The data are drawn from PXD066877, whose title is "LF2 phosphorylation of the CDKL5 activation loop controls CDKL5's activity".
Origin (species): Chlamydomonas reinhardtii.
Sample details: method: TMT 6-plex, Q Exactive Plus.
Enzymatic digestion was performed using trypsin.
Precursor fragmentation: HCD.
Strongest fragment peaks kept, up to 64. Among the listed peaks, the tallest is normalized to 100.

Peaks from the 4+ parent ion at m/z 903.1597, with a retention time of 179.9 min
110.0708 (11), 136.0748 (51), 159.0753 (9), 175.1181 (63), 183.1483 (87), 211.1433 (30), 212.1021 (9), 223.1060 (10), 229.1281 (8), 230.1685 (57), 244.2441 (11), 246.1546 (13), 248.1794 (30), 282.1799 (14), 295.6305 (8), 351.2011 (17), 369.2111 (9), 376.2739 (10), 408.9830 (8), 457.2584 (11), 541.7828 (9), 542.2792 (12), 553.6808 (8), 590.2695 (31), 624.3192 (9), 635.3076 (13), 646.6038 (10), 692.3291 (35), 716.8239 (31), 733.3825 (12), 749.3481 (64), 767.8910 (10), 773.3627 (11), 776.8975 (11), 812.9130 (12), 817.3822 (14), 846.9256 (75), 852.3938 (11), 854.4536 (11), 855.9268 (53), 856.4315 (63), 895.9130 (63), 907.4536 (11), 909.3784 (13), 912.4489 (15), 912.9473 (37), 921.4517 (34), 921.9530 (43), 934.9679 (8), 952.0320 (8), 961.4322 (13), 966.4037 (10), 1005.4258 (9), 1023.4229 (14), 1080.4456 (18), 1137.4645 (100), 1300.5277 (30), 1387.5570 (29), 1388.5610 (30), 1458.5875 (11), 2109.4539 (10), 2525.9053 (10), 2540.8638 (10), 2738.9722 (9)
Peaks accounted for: 175.1181 [y1+ +R]; 246.1546 [y2+ +A]; 635.3076 [y7+]; 692.3291 [y8+ +G]; 749.3481 [y9+ +G]; 909.3784 [y10+ +C(+57.02)]; 966.4037 [y11+ +G]; 1023.4229 [y12+ +G]; 1080.4456 [y13+ +G]; 1137.4645 [y14+ +G]; 1300.5277 [y15+ +Y]; 1387.5570 [y16+ +S]; 1458.5875 [y17+ +A]; 590.2695 [b10++]; 229.1281 [y2-NH3+]; 457.2584 [b3-H3PO4+]; 716.8239 [b13-H2O++]; 733.3825 [b14-H3PO4++]; 773.3627 [b14-H2O++]; 776.8975 [b15-H3PO4++]; 852.3938 [b16-H2O++]; 855.9268 [b17-H3PO4++]; 895.9130 [b17-H2O++]; 921.4517 [b18-H3PO4++]; 961.4322 [b18-H2O++]; 159.0753 [int(AS)]; 183.1483 [int(PI-CO)]; 211.1433 [int(PI)]; 212.1021 [int(GPG)]; 282.1799 [int(PIA)]; 369.2111 [int(PIAS)]; 136.0748 [Y immonium]; 230.1685 [intact tag]; 856.4315 [b17-H3PO4++ isotope]; 921.9530 [b18-H3PO4++ isotope]; 1388.5610 [y16+ isotope]
Interpretation: (+229.16)-S(+79.97)ASGREAGPGPSSLSASMPIASYGGGGC(+57.02)GGGGSSTAR at M+2
Confidence: low
Next best: (+229.16)-SAS(+79.97)GREAGPGPSSLSASMPIASYGGGGC(+57.02)GGGGSSTAR at M+2, very low; (+229.16)-SASGREAGPGPS(+79.97)SLSASMPIASYGGGGC(+57.02)GGGGSSTAR at M+2, very low; (+229.16)-SASGREAGPGPSS(+79.97)LSASMPIASYGGGGC(+57.02)GGGGSSTAR at M+2, very low
Too few site-determining ions to place the modification firmly.
Protein match: Uncharacterized protein (CHLRE_09g409600v5, A0A2K3DFJ1)
Protein positions: 98-134